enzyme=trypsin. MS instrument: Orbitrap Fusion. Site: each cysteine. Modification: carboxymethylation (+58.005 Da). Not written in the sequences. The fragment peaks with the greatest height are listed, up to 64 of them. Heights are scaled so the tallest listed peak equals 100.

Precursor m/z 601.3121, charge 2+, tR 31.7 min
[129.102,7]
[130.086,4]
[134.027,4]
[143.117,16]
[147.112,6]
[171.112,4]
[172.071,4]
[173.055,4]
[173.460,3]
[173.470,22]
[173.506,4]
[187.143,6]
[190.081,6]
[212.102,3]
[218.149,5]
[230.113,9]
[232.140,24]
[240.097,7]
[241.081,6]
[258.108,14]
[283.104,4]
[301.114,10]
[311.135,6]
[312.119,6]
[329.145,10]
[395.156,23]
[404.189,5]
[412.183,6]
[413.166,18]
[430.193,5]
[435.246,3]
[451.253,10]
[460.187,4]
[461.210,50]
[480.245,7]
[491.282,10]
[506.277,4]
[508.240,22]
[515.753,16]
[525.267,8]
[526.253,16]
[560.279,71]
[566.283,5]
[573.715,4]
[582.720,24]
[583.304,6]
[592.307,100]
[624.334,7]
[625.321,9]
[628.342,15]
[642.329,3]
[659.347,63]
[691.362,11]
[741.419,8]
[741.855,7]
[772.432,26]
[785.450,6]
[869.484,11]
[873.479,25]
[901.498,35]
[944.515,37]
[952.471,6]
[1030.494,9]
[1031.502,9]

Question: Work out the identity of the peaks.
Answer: [(173.055, "internal-GD"), (230.113, "a2"), (232.140, "y2"), (240.097, "b2-H2O"), (241.081, "b2-NH3"), (258.108, "b2"), (311.135, "b3-H2O"), (312.119, "b3-NH3"), (329.145, "b3"), (404.189, "y4"), (412.183, "b4-H2O"), (413.166, "b4-NH3"), (430.193, "b4"), (461.210, "y5"), (525.267, "b5-H2O"), (526.253, "b5-NH3"), (560.279, "y6"), (592.307, "parent-H2O(2+)"), (624.334, "b6-H2O"), (625.321, "b6-NH3"), (659.347, "y7"), (741.419, "b7"), (772.432, "y8"), (873.479, "y9"), (944.515, "y10"), (952.471, "b10-H2O")]

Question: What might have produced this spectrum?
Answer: {"QEATLVVGGDGR": 0.99}

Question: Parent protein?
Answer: Phosphoglucomutase-1 (A0A480K2R3), residues 81 to 92 (shared; other genes: 12).

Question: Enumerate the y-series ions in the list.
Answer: y2, y4, y5, y6, y7, y8, y9 and y10.

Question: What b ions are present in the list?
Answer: b2, b3, b4 and b7.

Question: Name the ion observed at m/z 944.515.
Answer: For m/z 944.515, the assignment is y10: the last 10 residues (ATLVVGGDGR), charge 1+.